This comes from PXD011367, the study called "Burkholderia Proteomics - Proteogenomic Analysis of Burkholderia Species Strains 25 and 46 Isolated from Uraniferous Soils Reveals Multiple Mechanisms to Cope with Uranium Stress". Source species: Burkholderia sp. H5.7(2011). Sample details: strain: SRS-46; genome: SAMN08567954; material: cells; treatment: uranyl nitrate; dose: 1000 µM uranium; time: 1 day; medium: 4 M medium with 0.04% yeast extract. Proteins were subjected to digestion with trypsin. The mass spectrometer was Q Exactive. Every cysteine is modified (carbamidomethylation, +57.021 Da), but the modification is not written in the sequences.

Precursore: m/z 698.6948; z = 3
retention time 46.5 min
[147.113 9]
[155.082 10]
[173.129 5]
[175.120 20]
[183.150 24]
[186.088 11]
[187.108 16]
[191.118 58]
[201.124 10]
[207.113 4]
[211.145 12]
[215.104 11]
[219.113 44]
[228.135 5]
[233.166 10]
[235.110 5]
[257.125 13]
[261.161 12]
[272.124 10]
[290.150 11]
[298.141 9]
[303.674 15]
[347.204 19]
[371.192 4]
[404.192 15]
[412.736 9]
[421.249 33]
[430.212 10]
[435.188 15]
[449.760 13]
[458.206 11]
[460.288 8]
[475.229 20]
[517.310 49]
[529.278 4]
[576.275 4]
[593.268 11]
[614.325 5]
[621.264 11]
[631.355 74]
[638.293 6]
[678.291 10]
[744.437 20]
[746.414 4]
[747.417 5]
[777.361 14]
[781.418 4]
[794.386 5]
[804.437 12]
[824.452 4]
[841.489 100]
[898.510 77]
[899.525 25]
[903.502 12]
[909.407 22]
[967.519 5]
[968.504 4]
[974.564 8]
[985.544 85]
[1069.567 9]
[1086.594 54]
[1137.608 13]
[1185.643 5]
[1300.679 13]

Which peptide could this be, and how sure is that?
AFANAYGVDVTSGPLNGLTAR
Confidence: very high

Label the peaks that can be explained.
[(841.489, "y8"), (985.544, "y10"), (898.510, "y9"), (631.355, "y6"), (191.118, "a2"), (1086.594, "y11"), (517.310, "y5"), (219.113, "b2"), (421.249, "y8^2"), (183.150, "int. PL-CO"), (909.407, "b9"), (744.437, "y7"), (175.120, "y1"), (475.229, "b5"), (347.204, "y3"), (187.108, "int. VD-CO"), (404.192, "b4"), (435.188, "int. YGVD"), (777.361, "b8-NH3"), (1300.679, "y13"), (449.760, "y9^2"), (257.125, "int. ANA"), (211.145, "int. PL"), (458.206, "b5-NH3"), (290.150, "b3"), (621.264, "b6-NH3"), (215.104, "int. VD"), (186.088, "int. AN"), (272.124, "int. GVD"), (155.082, "int. GP"), (678.291, "b7-NH3"), (201.124, "int. VT"), (412.736, "y8-NH3^2"), (1069.567, "y11-NH3"), (460.288, "y4"), (638.293, "b6"), (614.325, "y6-NH3"), (794.386, "b8"), (173.129, "int. VT-CO"), (228.135, "int. LN"), (235.110, "int. AY"), (207.113, "int. AY-CO"), (371.192, "int. GVDV")]

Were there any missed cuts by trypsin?
Zero.

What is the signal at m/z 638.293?
The identity of the m/z 638.293 peak is b6: the first 6 residues (AFANAY), charge 1+.

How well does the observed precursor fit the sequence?
The m/z calculates to 698.6920, so the error is +4.0 ppm.